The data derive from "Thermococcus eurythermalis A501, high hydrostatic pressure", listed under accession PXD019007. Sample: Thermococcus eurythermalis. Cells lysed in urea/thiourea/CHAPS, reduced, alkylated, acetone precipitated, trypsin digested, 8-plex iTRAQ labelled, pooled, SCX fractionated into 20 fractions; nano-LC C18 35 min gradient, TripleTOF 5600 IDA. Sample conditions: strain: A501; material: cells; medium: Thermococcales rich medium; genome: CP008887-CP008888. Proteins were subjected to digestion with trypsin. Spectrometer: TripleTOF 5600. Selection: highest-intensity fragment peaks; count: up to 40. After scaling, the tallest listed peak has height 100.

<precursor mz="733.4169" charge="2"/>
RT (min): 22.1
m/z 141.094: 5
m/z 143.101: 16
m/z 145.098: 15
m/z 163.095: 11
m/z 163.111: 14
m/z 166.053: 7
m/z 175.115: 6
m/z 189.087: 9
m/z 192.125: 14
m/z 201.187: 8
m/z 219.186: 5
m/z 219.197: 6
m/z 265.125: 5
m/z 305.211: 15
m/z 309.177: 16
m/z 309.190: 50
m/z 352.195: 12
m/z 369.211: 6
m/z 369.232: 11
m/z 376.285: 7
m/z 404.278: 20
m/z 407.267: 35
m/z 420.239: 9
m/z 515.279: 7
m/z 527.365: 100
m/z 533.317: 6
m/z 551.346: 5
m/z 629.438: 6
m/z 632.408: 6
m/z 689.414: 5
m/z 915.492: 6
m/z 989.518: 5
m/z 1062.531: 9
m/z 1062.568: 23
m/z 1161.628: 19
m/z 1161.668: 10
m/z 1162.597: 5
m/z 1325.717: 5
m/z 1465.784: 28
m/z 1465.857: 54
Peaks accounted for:
| m/z | ion |
|---|---|
| 175.12 | y1 |
| 369.23 | y3 |
| 915.49 | y9 |
| 1062.57 | y10 |
| 404.28 | b1 |
| 551.35 | b2 |
| 352.20 | y3-17 |
| 376.29 | a1 |
| 305.21 | cleaved tag |
Plausible peptides: {"(itraq8)-VFSTTSGIPPR": "good"}
Mods: an iTRAQ 8-plex tag on the N-terminus
Formula: C59[13C]7H108N17[15N]O19
Theoretical neutral mass: 1464.8243 Da
Precursor error: -3.5 ppm
Bonds covered: 4 of 10
From protein: Flagellin (TEU_11640, A0A097QWR2)
Protein positions: 190-200
Protein's organism: Thermococcus eurythermalis
Neutral mass: 1464.819 Da